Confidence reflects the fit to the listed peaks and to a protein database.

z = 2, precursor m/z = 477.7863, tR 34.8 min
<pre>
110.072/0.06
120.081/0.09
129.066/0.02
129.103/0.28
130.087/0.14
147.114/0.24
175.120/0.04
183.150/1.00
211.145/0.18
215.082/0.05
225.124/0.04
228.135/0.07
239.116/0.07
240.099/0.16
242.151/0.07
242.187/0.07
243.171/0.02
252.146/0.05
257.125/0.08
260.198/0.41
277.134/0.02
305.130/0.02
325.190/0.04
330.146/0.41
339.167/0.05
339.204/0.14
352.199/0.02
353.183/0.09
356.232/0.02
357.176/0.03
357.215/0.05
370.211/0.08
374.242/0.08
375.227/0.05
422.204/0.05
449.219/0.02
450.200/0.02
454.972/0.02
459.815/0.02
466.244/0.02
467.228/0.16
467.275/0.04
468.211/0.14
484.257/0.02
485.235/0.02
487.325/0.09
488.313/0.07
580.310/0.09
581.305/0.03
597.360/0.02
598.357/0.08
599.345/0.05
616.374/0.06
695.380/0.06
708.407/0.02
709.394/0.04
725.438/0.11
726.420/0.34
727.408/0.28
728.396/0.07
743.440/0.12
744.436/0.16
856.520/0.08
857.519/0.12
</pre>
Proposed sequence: PIQQLN(deam)LK, probability 90%; PIQQ(deam)LNLK, probability 10%
Modified residues: deamidation on N6 | Elemental formula: C43H75N11O13 | Calculated monoisotopic mass: 953.5546 Da | Mass error: +3.6 ppm | Explained intensity: 54% | Backbone bonds with an ion: 7 of 7 | Taxon: Homo sapiens | Neutral mass: 953.558 Da | Residues whose order the peaks leave open: none
Annotation for the leading candidate: 129.103 [y1-H2O], 130.087 [y1-NH3], 147.114 [y1], 183.150 [a2], 211.145 [b2], 242.151 [int. IQ], 242.187 [y2-H2O], 243.171 [y2-NH3], 257.125 [int. QQ], 260.198 [y2], 339.204 [b3], 357.215 [y3-H2O], 370.211 [int. IQQ], 375.227 [y3], 488.313 [y4], 599.345 [y5-NH3], 616.374 [y5], 695.380 [b6], 727.408 [y6-NH3], 744.436 [y6], 857.519 [y7]

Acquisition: The sample under study is from Homo sapiens. Fragmentation | HCD.